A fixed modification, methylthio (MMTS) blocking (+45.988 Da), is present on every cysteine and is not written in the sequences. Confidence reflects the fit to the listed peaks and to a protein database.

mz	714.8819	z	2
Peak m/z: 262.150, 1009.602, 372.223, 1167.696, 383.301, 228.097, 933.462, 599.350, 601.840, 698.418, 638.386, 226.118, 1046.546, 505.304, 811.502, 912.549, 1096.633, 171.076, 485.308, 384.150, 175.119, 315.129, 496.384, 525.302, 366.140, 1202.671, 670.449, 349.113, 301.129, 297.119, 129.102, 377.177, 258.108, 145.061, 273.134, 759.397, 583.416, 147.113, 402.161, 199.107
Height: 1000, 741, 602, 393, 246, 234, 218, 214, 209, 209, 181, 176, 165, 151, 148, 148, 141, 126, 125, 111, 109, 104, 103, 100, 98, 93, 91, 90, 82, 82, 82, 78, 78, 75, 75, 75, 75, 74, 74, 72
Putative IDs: {"GSTSSPTLVNLPQK": "very likely, 90%"}
Modifications: none | Molecular formula: C61H105N17O22 | Calculated mass: 1427.7620 Da | Mass error: -8.9 ppm | Source protein: Uncharacterized protein (AXG93_4888s1070, A0A176VH96) | Taxon: Marchantia polymorpha | Observed mass: 1427.749 Da | Order not shown by the fragments: G1-S2, T3-S4, P12-Q13
Fragment ions: 129.102 [y1-H2O], 145.061 [b2], 147.113 [y1], 199.107 [int(PT)], 226.118 [int(PQ)], 228.097 [b3-H2O], 315.129 [b4-H2O], 372.223 [y3], 402.161 [b5-H2O], 485.308 [y4], 505.304 [y9++], 525.302 [int(PTLVN)], 599.350 [y5], 638.386 [int(PTLVNL)], 698.418 [y6], 811.502 [y7], 912.549 [y8], 1009.602 [y9], 1096.633 [y10]

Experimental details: Material from Marchantia polymorpha was analysed. The peptides result from digestion with trypsin. MS instrument: Orbitrap Exploris 480 | fragmentation: HCD.